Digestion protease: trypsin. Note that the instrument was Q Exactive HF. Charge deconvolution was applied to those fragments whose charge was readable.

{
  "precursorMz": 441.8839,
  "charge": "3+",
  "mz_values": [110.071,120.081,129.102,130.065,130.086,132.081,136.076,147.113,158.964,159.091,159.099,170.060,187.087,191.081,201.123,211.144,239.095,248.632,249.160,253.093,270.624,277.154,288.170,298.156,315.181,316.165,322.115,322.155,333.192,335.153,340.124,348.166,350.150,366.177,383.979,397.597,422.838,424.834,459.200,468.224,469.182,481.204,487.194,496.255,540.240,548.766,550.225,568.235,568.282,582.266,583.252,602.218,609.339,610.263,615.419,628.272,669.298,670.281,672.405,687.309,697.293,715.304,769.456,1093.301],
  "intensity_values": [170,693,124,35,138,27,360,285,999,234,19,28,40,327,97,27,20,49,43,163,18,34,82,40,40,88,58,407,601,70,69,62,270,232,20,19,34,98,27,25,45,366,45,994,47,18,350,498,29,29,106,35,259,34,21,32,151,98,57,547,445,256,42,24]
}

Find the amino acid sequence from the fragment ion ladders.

The precursor at m/z 441.8839, charge 3+, has a neutral mass of 1322.630 Da.

y ladder from the C-terminus, baseline water + proton = 19.018:
y1 147.113: +128.095 = K
y2 333.192: +186.079 = W
y3 496.255: +163.063 = Y
y4 609.339: +113.084 = L/I
The last y ion falls 714.30 short of MH+, which corresponds to an unassigned stretch

For the b series, read from the N-terminus and start from a proton (1.007):
b ion 366.177: +365.170 = an unassigned stretch
b ion 481.204: +115.027 = D
b ion 568.235: +87.031 = S
b ion 715.304: +147.069 = F

Putting the steps together: <365.170>DSFLYWK. This is not a full sequence. Leu and Ile weigh the same, so both are written L.

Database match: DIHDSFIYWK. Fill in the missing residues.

Gap 365.170 -> DIH (365.170)
Peptide mass: 1322.630 Da (calculated).

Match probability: 0.99
Labelled peaks:
- y3, 496.255
- imm F, 120.081
- y2, 333.192
- a6, 687.309
- b5, 568.235
- b6-18, 697.293
- YW-28 internal, 322.155
- b4, 481.204
- imm Y, 136.076
- b5-18, 550.225
- y1, 147.113
- YW internal, 350.150
- y4, 609.339
- b6, 715.304
- imm W, 159.091
- b3, 366.177
- imm H, 110.071
- HD internal, 253.093
- y1-17, 130.086
- y1-18, 129.102
- a2, 201.123
- y2-17, 316.165
- HDS internal, 340.124
- b3-18, 348.166
- HDS-18 internal, 322.115
- y3(2+), 248.632
- a5, 540.240
- HDSF internal, 487.194
- IY-28 internal, 249.160
- y2-18, 315.181
- IY internal, 277.154